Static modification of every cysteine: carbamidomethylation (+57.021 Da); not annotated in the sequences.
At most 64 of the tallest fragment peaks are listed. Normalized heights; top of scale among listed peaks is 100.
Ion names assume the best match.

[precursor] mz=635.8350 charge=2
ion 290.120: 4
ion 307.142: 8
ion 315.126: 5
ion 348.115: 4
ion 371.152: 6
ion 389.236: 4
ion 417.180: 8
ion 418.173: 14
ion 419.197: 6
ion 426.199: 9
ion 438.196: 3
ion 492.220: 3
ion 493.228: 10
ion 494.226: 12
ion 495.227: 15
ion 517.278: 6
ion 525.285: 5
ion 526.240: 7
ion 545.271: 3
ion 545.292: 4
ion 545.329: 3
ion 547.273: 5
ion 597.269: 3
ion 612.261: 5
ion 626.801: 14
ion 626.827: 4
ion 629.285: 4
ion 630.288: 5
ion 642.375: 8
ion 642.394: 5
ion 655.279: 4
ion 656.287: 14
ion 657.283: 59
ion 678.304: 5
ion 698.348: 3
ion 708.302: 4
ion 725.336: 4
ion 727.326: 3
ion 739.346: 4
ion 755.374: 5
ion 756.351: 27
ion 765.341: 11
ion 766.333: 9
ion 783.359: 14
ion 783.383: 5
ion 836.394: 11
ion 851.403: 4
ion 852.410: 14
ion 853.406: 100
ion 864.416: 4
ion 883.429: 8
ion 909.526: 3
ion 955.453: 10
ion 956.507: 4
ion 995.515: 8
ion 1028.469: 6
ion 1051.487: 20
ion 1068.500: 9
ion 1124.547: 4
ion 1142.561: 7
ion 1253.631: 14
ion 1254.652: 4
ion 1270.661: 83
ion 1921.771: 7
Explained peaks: y3 389.236 | y5 545.329 | y6 642.375 | y9 956.507 | y11 1142.561 | b6 629.285 | b8 783.359 | b10 995.515 | b11 1124.547 | y10-NH3 1068.500 | b4-H2O 426.199 | b6-NH3 612.261 | b8-H2O 765.341 | b8-NH3 766.333 | b9-H2O 864.416 | parent-H2O++ 626.827 | parent 1270.661
Assignment: KGEEANPGVLEK - very high, 99%
PTMs: none
Molecular formula: C54H91N15O20
Calculated mass: 1269.6565 Da
Precursor mass error: -0.8 ppm
Share of listed intensity explained: 28%
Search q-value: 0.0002
Measured neutral mass: 1269.655 Da

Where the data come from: The sample was digested using trypsin. The mass spectrometer used for acquisition was timsTOF Pro.